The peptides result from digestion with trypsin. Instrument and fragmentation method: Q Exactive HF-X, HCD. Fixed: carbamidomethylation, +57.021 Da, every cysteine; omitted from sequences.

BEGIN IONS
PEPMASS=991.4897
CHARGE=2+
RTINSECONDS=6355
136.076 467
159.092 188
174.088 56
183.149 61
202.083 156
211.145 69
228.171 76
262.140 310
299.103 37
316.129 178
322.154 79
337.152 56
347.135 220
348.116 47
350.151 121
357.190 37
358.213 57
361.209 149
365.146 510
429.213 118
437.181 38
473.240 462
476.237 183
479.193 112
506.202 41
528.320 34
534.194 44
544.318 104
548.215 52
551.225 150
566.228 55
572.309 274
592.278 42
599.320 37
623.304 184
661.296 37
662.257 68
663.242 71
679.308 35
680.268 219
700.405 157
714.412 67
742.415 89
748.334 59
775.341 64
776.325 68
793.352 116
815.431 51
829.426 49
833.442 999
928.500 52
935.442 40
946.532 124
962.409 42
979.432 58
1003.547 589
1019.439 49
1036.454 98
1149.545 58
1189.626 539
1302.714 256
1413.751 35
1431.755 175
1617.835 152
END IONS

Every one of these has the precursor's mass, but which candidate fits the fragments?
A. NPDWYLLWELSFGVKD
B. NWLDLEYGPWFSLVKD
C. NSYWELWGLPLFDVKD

The answer is C. Matched b and y fragment ions: 2 for A, 2 for B and 19 for C.

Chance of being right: 0.99
Peak identities:
ion	m/z
y(2)	262.140
y(3)	361.209
y(4)	476.237
y(5)	623.304
y(7)	833.442
y(8)	946.532
y(9)	1003.547
y(10)	1189.626
y(11)	1302.714
y(12)	1431.755
y(13)	1617.835
b(2)	202.083
b(3)	365.146
b(4)	551.225
b(5)	680.268
b(6)	793.352
b(7)	979.432
b(8)	1036.454
b(9)	1149.545
y(7)-H2O	815.431
y(12)-H2O	1413.751
b(3)-H2O	347.135
b(3)-NH3	348.116
b(4)-NH3	534.194
b(5)-H2O	662.257
b(5)-NH3	663.242
b(6)-H2O	775.341
b(6)-NH3	776.325
b(7)-NH3	962.409
a(2)	174.088
a(3)	337.152
int. LP-CO	183.149
int. LP	211.145
int. VK	228.171
int. WE	316.129
int. YW-CO	322.154
int. YW	350.151
int. LWG	357.190
int. PLF	358.213
int. WEL	429.213
int. SYW	437.181
int. PLFD	473.240
int. YWE	479.193
int. SYWE	566.228
int. PLFDV	572.309
int. YWEL	592.278
int. PLFDVK	700.405
imm. Y	136.076
imm. W	159.092